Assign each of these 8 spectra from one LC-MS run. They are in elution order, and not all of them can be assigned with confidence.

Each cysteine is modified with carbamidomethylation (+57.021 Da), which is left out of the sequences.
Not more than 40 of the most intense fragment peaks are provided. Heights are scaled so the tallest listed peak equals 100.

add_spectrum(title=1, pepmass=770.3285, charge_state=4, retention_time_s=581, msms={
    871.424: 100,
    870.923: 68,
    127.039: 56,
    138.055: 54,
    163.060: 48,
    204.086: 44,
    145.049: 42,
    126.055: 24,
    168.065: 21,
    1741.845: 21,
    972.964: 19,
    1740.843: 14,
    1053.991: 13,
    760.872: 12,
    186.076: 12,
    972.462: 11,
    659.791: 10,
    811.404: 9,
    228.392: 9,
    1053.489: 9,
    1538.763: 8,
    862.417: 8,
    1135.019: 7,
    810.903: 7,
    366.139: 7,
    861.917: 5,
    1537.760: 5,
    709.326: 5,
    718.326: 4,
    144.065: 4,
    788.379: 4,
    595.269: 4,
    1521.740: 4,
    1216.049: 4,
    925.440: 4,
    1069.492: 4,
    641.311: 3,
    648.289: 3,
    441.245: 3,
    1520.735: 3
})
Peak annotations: y5 641.311 | y6 +F 788.379 | y7 +H 925.440 | y9 +GS 1069.492 | HexNAc fragment oxonium 138.055 | HexNAc fragment oxonium 144.065 | HexNAc-2H2O oxonium 168.065 | HexNAc-H2O oxonium 186.076 | HexNAc oxonium 204.086 | HexHexNAc oxonium 366.139 | Y1(2+) 870.923 | Y2(2+) 972.462 | Y3(2+) 1053.489 | Y0 1537.760 | Y1 1740.843 | Y1(2+) isotope 871.424 | Y2(2+) isotope 972.964 | Y3(2+) isotope 1053.991 | Y0 isotope 1538.763 | Y1 isotope 1741.845
Ranked matches:
1. LLQN[Glycan:HexNAc2Hex7]GSHFNSHQR: strong

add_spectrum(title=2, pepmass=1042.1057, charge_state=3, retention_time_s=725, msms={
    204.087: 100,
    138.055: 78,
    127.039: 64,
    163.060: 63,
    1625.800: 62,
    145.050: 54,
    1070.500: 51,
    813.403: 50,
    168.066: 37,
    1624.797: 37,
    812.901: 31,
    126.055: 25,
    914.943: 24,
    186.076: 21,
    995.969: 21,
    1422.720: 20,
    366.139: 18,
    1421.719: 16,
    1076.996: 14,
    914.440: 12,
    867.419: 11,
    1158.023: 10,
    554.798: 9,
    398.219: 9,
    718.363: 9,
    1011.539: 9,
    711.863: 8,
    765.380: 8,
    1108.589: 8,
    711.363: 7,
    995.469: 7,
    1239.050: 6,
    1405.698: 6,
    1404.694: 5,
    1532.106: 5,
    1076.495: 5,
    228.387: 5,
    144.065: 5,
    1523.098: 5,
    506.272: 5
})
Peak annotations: no assignments
Ranked matches: unidentified

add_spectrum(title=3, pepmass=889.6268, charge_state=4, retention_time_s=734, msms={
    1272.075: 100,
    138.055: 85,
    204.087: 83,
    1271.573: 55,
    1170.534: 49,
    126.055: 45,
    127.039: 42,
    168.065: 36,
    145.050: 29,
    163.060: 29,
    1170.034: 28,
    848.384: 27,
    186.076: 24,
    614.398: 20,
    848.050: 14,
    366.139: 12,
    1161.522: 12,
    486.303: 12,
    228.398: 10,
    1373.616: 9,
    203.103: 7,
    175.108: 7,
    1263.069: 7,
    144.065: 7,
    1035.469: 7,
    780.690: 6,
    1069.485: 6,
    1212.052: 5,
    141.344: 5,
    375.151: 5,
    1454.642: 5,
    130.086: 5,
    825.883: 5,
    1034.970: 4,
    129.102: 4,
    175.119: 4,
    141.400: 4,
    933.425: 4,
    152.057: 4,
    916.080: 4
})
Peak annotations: y1 +R 175.119 | y4 +PIT 486.303 | y5 +K 614.398 | y14(2+) 825.883 | y16(2+) +TN 933.425 | b2 +TT 203.103 | b4 +GD 375.151 | a2 175.108 | HexNAc fragment oxonium 138.055 | HexNAc fragment oxonium 144.065 | HexNAc-2H2O oxonium 168.065 | HexNAc-H2O oxonium 186.076 | HexNAc oxonium 204.087 | HexHexNAc oxonium 366.139 | Y1(3+) 848.050 | Y0(2+) 1170.034 | Y1(2+) 1271.573 | Y1(3+) isotope 848.384 | Y0(2+) isotope 1170.534 | Y1(2+) isotope 1272.075
Ranked matches:
1. TTGDVTN[Glycan:HexNAc2Hex5]GSCACKEEDKPITR: strong

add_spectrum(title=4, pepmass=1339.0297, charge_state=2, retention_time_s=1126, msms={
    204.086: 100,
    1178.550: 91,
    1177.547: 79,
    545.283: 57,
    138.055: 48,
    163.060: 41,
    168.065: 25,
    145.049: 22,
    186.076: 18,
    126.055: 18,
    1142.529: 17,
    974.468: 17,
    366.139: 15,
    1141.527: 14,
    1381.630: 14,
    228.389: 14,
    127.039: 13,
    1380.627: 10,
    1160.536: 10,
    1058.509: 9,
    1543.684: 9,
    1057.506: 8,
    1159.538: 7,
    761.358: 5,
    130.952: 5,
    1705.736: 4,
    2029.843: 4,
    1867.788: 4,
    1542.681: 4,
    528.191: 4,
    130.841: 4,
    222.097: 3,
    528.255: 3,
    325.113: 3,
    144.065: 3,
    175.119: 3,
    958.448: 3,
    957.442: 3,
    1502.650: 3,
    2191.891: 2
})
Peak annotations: y1 +R 175.119 | y4 +PSW 545.283 | y6 +TD 761.358 | y4-17 528.255 | HexNAc fragment oxonium 138.055 | HexNAc fragment oxonium 144.065 | HexNAc-2H2O oxonium 168.065 | HexNAc-H2O oxonium 186.076 | HexNAc oxonium 204.086 | HexHexNAc oxonium 366.139 | Hex2HexNAc oxonium 528.191 | Y0 974.468 | Y1 1177.547 | Y2 1380.627 | Y3 1542.681 | Y1 isotope 1178.550 | Y2 isotope 1381.630
Ranked matches:
1. N[Glycan:HexNAc2Hex8]VTDPSWR: strong

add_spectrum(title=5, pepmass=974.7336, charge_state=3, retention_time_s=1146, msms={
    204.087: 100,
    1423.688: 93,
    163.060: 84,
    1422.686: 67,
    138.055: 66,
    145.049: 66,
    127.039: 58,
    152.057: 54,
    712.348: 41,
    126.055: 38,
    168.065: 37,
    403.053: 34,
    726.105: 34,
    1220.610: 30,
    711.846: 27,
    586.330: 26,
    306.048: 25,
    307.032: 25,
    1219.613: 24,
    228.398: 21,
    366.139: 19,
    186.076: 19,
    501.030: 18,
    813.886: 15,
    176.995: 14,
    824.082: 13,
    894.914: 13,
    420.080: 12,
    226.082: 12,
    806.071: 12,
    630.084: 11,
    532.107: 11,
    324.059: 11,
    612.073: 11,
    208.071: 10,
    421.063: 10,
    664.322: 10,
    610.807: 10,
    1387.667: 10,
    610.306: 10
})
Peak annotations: no assignments
Ranked matches: unassigned

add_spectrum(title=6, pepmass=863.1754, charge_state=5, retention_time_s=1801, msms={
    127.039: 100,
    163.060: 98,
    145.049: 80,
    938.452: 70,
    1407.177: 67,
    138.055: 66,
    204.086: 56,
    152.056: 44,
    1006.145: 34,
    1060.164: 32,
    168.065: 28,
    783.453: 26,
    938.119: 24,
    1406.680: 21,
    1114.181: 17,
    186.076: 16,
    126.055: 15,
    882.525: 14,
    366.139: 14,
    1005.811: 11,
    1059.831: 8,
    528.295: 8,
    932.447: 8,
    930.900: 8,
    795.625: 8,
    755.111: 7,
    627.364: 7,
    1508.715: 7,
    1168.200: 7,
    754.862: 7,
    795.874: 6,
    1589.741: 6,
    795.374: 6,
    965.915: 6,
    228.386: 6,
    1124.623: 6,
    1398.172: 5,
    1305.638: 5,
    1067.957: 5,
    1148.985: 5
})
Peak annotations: y4 528.295 | y5 +V 627.364 | y7 +GV 783.453 | y8 +V 882.525 | y11 +NGA 1124.623 | HexNAc fragment oxonium 138.055 | HexNAc-2H2O oxonium 168.065 | HexNAc-H2O oxonium 186.076 | HexNAc oxonium 204.086 | HexHexNAc oxonium 366.139 | Y1(3+) 938.119 | Y2(3+) 1005.811 | Y3(3+) 1059.831 | Y1(2+) 1406.680 | Y1(3+) isotope 938.452 | Y2(3+) isotope 1006.145 | Y1(2+) isotope 1407.177
Ranked matches:
1. RLN[Glycan:HexNAc2Hex8]GTHQTGCSSADNGAVGVVHMIK: strong

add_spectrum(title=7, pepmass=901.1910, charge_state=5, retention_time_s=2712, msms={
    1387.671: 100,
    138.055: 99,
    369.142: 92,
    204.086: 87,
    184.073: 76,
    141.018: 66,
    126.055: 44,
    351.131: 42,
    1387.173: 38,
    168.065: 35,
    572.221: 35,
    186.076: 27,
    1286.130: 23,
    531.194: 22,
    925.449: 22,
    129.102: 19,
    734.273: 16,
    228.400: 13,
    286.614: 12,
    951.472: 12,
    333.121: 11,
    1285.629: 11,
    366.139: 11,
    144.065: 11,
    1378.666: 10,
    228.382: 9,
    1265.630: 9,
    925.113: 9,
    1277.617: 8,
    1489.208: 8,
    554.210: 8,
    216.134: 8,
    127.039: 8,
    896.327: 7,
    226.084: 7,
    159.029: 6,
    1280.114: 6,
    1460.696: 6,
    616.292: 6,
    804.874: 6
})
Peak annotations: no assignments
Ranked matches: no confident match

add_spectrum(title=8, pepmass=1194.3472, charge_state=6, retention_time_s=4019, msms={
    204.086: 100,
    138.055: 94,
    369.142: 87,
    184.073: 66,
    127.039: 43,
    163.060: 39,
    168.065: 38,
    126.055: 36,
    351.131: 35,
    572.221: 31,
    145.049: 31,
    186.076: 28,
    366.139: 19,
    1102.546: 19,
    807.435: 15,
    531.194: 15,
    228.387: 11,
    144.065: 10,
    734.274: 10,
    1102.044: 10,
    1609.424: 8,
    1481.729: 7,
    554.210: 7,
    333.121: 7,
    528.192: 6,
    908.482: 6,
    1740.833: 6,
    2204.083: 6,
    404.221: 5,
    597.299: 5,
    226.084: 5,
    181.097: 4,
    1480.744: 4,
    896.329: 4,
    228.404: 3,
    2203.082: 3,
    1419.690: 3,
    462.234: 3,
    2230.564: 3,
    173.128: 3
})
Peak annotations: no assignments
Ranked matches: no peptide assigned

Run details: Species listed for the study: Spodoptera frugiperda and Trichoplusia ni. Experimental condition: strain: Sf9; material: whole cell lysate; medium: IPL-41 medium without additives; time: 4 days; extract: tryptic glycopeptides, IP-HILIC enriched; fraction: IP-HILIC fraction 37. Proteolytic enzyme: trypsin. Source instrument: Orbitrap Exploris 480.